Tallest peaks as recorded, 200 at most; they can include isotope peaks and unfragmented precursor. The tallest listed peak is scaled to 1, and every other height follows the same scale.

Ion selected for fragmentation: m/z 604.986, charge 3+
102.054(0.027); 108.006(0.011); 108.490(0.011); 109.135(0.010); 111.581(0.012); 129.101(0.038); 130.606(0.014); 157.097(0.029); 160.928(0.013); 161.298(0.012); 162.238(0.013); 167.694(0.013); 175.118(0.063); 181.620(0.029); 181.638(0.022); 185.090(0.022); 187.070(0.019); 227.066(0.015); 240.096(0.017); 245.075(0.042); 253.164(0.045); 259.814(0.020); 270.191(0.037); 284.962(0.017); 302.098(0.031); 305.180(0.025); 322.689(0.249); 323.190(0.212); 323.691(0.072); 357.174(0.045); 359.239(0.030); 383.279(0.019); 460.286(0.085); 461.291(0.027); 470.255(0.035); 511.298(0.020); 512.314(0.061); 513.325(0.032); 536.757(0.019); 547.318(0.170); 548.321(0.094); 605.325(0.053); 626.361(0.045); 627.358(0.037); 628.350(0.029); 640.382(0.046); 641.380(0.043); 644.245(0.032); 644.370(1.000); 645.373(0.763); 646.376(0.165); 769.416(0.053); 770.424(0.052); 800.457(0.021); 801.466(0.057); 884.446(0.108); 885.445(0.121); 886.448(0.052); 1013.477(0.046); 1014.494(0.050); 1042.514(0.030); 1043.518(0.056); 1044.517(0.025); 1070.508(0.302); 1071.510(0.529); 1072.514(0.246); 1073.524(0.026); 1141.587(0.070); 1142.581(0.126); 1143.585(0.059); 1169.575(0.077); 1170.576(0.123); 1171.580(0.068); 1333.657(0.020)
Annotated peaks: 644.37: y6; 645.37: y6 isotope; 1070.51: b9; 322.69: y6^2+; 323.19: y6^2+ isotope; 547.32: y5; 646.38: y6 2nd isotope; 885.45: b7 isotope; 884.45: b7; 548.32: y5 isotope; 460.29: y4; 1169.58: b10; 323.69: y6^2+ 2nd isotope; 1141.59: a10; 175.12: y1; 512.31: b4; 769.42: b6; 886.45: b7 2nd isotope; 770.42: b6 isotope; 640.38: b5; 1013.48: b8; 626.36: y6-H2O; 357.17: PSTA internal; 253.16: b2-NH3; 245.08: ED internal; 129.10: GV-CO internal; 270.19: b2; 302.10: DEG internal; 1042.51: a9; 359.24: y3; 157.10: GV internal; 461.29: y4 isotope; 102.05: E immonium; 185.09: PS internal; 800.46: y8; 187.07: EG internal; 383.28: b3; 227.07: ED-H2O internal
What it could be:
1) IRLEQEDEGVPSTAIR (0.99)
Modified residues: none | Molecular formula: C76H129N23O28 | Monoisotopic mass: 1811.9377 Da | Intensity explained: 69% | Precursor neutral mass: 1811.936 Da | Residues whose order the peaks leave open: I1-R2, A14-I15

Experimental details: The sample was sourced from Arabidopsis thaliana. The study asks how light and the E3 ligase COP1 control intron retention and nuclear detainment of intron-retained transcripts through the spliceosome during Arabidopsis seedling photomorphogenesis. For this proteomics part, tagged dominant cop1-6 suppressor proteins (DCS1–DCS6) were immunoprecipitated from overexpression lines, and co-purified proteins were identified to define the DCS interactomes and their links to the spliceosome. The enzyme used for digestion was trypsin. Peptides were fragmented with HCD and the spectra were recorded on Orbitrap Fusion.